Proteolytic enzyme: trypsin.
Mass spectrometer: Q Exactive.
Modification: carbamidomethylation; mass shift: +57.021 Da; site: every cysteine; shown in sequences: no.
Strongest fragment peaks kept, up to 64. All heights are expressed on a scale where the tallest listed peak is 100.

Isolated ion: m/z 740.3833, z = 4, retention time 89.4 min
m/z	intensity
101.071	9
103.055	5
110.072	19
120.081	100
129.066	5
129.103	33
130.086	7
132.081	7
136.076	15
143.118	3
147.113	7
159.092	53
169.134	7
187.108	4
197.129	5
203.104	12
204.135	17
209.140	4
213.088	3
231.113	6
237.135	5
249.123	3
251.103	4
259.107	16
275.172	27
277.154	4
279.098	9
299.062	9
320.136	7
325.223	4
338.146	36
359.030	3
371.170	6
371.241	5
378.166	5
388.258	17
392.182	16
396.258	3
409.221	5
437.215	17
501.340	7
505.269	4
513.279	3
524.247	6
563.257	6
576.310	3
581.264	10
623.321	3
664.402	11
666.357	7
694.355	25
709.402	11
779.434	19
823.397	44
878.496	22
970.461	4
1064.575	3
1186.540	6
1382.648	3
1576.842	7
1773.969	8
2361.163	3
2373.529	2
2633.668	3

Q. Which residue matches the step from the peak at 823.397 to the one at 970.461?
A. The spacing comes out at 147.064. That corresponds to phenylalanine (F), residue mass 147.068.

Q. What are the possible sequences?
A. AEHVSGLEFTDPVKAGQQWVDYLLAGK
ID confidence: 99%
Next best: nothing close

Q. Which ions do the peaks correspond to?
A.
101.071,imm(Q)
110.072,imm(H)
120.081,imm(F)
129.066,internal AG
129.103,y1-H2O
130.086,y1-NH3
136.076,imm(Y)
147.113,y1
159.092,imm(W)
169.134,internal PV-CO
187.108,y2-NH3
197.129,internal PV
204.135,y2
209.140,internal HV-CO
213.088,internal DP
231.113,internal FT-H2O
237.135,internal HV
249.123,internal FT
251.103,internal DY-CO
275.172,y3
277.154,internal YL
279.098,internal DY
320.136,b3-H2O
325.223,internal PVK
338.146,b3
378.166,internal EFT
388.258,y4
392.182,internal DYL
396.258,internal PVKA
409.221,a4
437.215,b4
501.340,y5
505.269,internal DYLL
524.247,b5
563.257,b6-H2O
581.264,b6
664.402,y6
666.357,a7
694.355,b7
779.434,y7
823.397,b8
878.496,y8
970.461,b9
1064.575,y9
1186.540,b11
1382.648,b13
1576.842,y14

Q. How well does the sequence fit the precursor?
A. The error is +4.0 ppm, given a calculated m/z of 740.3804.

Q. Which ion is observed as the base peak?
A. The identity of the m/z 120.081 peak is imm(F): the immonium ion of phenylalanine.

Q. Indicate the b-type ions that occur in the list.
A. b3, b4, b5, b6, b7, b8, b9, b11 and b13.